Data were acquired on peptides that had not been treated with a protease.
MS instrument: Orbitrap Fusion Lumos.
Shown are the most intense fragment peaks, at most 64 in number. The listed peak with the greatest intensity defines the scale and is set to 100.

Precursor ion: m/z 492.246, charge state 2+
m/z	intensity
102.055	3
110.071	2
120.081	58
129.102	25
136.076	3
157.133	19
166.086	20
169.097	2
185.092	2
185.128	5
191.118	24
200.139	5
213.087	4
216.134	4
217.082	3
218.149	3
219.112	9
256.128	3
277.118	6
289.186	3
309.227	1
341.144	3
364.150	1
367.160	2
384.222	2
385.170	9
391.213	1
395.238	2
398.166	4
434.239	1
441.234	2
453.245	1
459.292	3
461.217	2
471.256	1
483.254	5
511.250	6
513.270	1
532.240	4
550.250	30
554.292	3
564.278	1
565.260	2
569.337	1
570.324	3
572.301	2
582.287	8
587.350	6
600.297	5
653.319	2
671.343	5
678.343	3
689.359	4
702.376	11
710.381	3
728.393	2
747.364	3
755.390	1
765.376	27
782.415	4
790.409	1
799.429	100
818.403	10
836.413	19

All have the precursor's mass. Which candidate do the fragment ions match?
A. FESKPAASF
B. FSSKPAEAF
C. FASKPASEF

Answer: C
b and y ions matched to peaks: 5 for A, 4 for B and 9 for C.

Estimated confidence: almost certain, 99%
Peak assignments:
  102.06 E immonium
  120.08 F immonium
  166.09 y1
  169.10 int(PA)
  191.12 a2
  216.13 int(SK)
  217.08 int(SE)
  219.11 b2
  256.13 int(PAS)
  277.12 y2-18
  364.15 y3-18
  384.22 int(ASKP)
  385.17 int(PASE)
  434.24 b4
  532.24 y5-18
  550.25 y5
  678.34 y6
  689.36 b7
  747.36 y7-18
  765.38 y7
  790.41 a8
  818.40 b8
  836.41 y8